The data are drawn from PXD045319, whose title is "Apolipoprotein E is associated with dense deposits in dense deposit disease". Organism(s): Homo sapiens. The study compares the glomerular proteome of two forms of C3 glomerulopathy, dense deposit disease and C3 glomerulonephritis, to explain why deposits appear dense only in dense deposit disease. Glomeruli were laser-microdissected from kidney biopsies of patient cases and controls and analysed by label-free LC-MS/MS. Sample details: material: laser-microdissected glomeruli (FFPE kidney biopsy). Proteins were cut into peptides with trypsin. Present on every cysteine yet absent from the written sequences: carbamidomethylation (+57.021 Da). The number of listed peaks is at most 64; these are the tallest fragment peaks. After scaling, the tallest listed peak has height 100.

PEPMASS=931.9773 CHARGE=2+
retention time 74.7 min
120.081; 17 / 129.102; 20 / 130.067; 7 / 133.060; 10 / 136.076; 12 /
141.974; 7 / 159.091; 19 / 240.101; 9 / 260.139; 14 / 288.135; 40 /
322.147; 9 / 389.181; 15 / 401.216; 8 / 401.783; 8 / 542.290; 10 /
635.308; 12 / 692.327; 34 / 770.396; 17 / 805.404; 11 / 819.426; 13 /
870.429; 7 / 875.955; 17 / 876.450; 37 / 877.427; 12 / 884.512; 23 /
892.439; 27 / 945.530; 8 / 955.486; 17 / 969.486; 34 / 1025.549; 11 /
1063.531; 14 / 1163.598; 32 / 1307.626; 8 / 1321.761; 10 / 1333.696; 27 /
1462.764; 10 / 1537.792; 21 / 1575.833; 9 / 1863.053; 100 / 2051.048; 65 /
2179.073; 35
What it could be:
1. TWIEGLTGLSIGPDFQ(deam)K - strong
Molecular formula: C86H131N19O27; Theoretical neutral mass: 1861.9462 Da; Bond coverage: 8 of 16; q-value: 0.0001; From protein: Calponin-2 (CNN2, Q99439); Protein positions: 36-52; Organism: Homo sapiens; Order taken from the database: T1-W2, G5-L6, T7-L9, P13-K17
Marked peaks: 288.135 [b2], 692.327 [y6], 1163.598 [y11], 892.439 [y8], 1333.696 [y13], 129.102 [y1-H2O], 159.091 [immonium W], 120.081 [immonium F], 260.139 [a2], 635.308 [y5], 805.404 [y7], 1462.764 [y14], 1575.833 [y15], 401.216 [b3]